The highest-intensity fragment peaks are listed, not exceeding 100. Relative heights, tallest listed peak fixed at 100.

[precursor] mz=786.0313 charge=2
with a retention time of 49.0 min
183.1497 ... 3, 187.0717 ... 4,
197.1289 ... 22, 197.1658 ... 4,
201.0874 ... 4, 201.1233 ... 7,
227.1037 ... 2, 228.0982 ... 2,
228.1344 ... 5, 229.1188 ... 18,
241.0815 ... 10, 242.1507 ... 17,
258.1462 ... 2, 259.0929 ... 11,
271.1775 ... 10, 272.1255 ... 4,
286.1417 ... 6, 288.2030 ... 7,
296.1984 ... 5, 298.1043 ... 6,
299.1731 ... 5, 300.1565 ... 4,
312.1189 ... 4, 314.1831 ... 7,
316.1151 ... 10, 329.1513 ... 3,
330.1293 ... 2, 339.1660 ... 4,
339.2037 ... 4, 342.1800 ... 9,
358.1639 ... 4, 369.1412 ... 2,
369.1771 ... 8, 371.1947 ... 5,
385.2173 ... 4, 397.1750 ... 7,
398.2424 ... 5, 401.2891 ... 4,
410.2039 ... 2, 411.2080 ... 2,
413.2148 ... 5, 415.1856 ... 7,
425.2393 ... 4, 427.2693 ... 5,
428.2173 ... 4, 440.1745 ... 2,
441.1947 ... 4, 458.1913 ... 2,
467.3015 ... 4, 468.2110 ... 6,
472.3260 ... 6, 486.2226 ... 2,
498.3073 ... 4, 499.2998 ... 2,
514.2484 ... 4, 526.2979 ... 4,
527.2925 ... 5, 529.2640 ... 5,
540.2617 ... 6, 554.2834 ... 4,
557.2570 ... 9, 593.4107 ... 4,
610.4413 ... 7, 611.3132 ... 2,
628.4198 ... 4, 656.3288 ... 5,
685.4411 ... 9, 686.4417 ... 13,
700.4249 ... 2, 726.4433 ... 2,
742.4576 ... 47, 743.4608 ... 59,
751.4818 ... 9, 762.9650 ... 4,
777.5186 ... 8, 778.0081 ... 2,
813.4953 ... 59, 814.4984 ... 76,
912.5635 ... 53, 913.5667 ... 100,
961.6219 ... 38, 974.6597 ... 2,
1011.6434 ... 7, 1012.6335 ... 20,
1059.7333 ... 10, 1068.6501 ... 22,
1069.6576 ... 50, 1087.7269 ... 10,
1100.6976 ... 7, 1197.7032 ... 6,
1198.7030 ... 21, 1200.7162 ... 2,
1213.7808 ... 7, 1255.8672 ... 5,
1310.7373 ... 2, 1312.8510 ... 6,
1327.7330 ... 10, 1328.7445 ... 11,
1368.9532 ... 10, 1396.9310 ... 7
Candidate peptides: {"KIVIRPLPGLPVIR": "fairly confident, 90%"}
Calculated monoisotopic mass: 1570.0447 Da; Share of listed intensity explained: 14%; Bonds covered: 6 of 13; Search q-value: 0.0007; Residues whose order the peaks leave open: K1-R5, P6-L7, P8-G9, P11-V12
Peak identities:
y2: 288.2030
y7: 751.4818
y9: 961.6219
b5: 610.4413
b9: 974.6597
b10: 1087.7269
b13: 1396.9310
y2-NH3: 271.1775
y4-NH3: 467.3015
y10-NH3: 1100.6976
y11-NH3: 1213.7808
y12-NH3: 1312.8510
b5-NH3: 593.4107
a10: 1059.7333
a13: 1368.9532
prec-NH3²⁺: 777.5186

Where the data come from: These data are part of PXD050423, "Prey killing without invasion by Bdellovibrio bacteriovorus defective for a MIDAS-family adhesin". The sample: organism: Escherichia coli prey with Bdellovibrio bacteriovorus predator; strain: B. bacteriovorus HD100 Δbd0875 on E. coli S17-1; material: empty bdelloplasts enriched by Percoll gradient; genotype: predator deletion of bd0875 (MIDAS adhesin). The digest was prepared with trypsin. Fragment spectra were generated by HCD and measured on Q Exactive.